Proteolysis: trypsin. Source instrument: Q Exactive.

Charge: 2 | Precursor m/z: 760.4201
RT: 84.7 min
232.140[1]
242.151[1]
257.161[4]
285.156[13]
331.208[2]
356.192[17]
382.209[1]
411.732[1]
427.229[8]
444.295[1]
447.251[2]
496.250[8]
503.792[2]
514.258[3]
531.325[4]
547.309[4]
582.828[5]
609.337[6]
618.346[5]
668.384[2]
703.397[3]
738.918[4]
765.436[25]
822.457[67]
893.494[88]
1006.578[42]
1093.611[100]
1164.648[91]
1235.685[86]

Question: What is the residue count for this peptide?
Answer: Its length is 16 residues.

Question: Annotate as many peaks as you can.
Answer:
m/z 232.140: y2 +GR
m/z 331.208: y3 +V
m/z 444.295: y4 +I
m/z 531.325: y5 +S
m/z 668.384: y6 +H
m/z 765.436: y7 +P
m/z 822.457: y8 +G
m/z 411.732: y8^2
m/z 893.494: y9 +A
m/z 447.251: y9^2
m/z 1006.578: y10 +L
m/z 503.792: y10^2
m/z 1093.611: y11 +S
m/z 547.309: y11^2
m/z 1164.648: y12 +A
m/z 582.828: y12^2
m/z 1235.685: y13 +A
m/z 618.346: y13^2
m/z 703.397: y15^2 +GL
m/z 285.156: b3 +[Carbamyl]-AGL
m/z 356.192: b4 +A
m/z 427.229: b5 +A
m/z 514.258: b6 +S
m/z 496.250: b6-H2O
m/z 609.337: b7-H2O
m/z 257.161: a3
m/z 242.151: internal GLA

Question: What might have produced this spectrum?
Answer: [Carbamyl]-AGLAASLAGPHSIVGR (90%)

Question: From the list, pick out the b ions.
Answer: b3, b4, b5 and b6.

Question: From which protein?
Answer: Extracellular superoxide dismutase [Cu-Zn] (SOD3, P08294), residues 161 to 176.